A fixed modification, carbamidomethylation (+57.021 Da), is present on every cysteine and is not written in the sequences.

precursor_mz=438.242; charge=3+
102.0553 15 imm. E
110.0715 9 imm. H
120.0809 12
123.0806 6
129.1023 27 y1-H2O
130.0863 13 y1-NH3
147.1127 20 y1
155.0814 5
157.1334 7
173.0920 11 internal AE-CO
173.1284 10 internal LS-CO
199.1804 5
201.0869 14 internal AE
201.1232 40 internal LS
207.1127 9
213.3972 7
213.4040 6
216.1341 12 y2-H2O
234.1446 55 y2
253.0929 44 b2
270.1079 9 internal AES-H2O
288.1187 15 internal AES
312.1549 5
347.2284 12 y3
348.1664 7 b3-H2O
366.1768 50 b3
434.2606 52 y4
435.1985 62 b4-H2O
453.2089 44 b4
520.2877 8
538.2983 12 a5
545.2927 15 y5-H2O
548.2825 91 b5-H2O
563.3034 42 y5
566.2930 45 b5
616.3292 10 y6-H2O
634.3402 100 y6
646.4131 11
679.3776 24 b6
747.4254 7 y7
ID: DHLSLLAESLSK [firm, 99%]
Chemical formula: C57H97N15O20 | Backbone bonds with an ion: 10 of 11

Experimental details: The sample comes from Nicotiana benthamiana. Experimental condition: material: leaf; extract: streptavidin-enriched biotinylated proteins; treatment: biotin labelling; method: Q Exactive HF, top7; pooled peak list. Protease used: trypsin. Note that fragments of known charge are reported as if singly charged.